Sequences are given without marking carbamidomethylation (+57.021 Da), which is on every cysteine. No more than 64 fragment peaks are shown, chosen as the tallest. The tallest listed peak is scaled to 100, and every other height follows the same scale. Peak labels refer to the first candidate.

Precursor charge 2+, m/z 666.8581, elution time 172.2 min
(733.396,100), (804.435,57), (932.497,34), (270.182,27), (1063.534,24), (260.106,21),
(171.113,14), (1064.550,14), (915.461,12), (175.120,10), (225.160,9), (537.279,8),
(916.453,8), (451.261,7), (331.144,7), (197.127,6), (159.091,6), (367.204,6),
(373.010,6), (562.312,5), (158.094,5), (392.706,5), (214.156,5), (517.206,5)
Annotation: y1 (175.120), y5 (537.279), y7 (733.396), y7++ (367.204), y8 (804.435), y9 (932.497), y10 (1063.534), b2 (171.113), b3 (270.182), y1-NH3 (158.094), y9-NH3 (915.461), internal PV (197.127), internal MQ (260.106), internal MQA (331.144)
Putative peptide: LGVMQAPVSGFAR (confidence 99%)
Modifications: none
Monoisotopic mass: 1331.7020 Da
Matched intensity: 83%
Backbone bonds with an ion: 7 of 12
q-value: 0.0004
Measured neutral mass: 1331.702 Da
Termini: one end was not made by the enzyme

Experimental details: The sample comes from Cupriavidus metallidurans CH34. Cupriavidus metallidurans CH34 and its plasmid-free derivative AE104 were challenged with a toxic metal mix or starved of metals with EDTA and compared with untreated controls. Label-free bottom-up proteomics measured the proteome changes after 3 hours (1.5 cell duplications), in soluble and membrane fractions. Conditions of this sample: medium: Tris-buffered mineral salt medium with sodium gluconate. Digested with trypsin. Acquisition details: instrument Orbitrap Exploris 480, fragmentation HCD.